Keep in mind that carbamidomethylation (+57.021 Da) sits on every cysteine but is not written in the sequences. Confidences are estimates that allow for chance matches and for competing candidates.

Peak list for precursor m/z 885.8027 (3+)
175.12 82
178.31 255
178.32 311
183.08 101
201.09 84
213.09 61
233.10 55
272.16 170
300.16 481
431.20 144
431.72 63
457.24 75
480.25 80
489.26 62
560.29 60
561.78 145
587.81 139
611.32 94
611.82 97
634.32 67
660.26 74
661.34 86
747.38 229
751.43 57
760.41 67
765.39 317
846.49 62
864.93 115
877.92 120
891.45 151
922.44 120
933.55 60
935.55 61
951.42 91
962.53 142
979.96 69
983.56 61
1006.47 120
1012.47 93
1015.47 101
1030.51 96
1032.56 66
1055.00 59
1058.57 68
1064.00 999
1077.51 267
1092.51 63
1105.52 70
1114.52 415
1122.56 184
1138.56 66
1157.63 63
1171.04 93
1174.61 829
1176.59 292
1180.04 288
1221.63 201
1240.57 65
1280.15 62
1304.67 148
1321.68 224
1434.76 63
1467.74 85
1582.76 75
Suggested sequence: LAQEHSVPPYVIFPDSTLLEMLR (90%)
Modifications: none; Molecular formula: C122H191N29O35S; Calculated monoisotopic mass: 2654.3778 Da; Error: +3.2 ppm; Matched intensity: 32%; Bond coverage: 9 of 22; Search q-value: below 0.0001
Explained peaks:
175.12 → y(1) +R
962.53 → y(8)
1174.61 → y(10) +PD
587.81 → y(10)²⁺
1321.68 → y(11) +F
661.34 → y(11)²⁺
1434.76 → y(12) +I
765.39 → b(7)
431.72 → b(8)²⁺ +P
480.25 → b(9)²⁺ +P
1122.56 → b(10) +Y
561.78 → b(10)²⁺
1221.63 → b(11) +V
611.32 → b(11)²⁺
747.38 → b(7)-H2O
1105.52 → b(10)-NH3
457.24 → internal VPPY
611.82 → b(11)²⁺ M+1

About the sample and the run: Sample conditions: organism: Homo sapiens; method: Orbitrap Fusion Lumos, trypsin digest, EThcD. Digestion protease: trypsin. The data were collected using HCD fragmentation.